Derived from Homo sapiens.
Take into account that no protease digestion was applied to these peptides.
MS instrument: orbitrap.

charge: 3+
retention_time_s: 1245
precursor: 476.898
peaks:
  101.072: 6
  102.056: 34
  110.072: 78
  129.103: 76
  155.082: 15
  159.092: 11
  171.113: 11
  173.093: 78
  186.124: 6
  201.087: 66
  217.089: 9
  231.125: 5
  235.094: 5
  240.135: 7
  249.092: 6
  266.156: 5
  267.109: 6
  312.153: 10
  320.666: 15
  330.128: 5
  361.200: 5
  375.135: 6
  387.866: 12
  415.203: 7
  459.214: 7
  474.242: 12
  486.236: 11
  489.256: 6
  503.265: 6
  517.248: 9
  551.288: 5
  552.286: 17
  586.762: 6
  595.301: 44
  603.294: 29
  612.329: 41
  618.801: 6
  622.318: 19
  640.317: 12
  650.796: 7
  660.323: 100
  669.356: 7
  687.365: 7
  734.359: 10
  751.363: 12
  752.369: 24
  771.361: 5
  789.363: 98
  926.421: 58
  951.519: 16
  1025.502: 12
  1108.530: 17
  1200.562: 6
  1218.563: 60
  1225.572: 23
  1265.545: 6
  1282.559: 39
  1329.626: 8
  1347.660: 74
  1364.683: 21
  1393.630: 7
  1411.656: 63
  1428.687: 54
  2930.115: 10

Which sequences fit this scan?
KQM[Oxidation]VHEGNQRW (confidence 99%)

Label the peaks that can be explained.
Imm-Q = 101.072; Imm-E = 102.056; Imm-H = 110.072; Imm-W = 159.092; b2-NH3 = 240.135; b5-NH3++ = 312.153; b5++ = 320.666; y2 = 361.200; b4-NH3 = 486.236; y3 = 489.256; b4 = 503.265; y9++ = 586.762; y4 = 603.294; a5 = 612.329; b5-H2O = 622.318; b5 = 640.317; y10++ = 650.796; y5 = 660.323; b6-H2O = 751.363; y6-H2O = 771.361; y6 = 789.363; y7 = 926.421; y8 = 1025.502; y9-CH4SO = 1108.530; y10-H2O = 1282.559; precursor = 1428.687

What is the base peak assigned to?
The peak at m/z 660.323 is y5: the last 5 residues (GNQRW), charge 1+.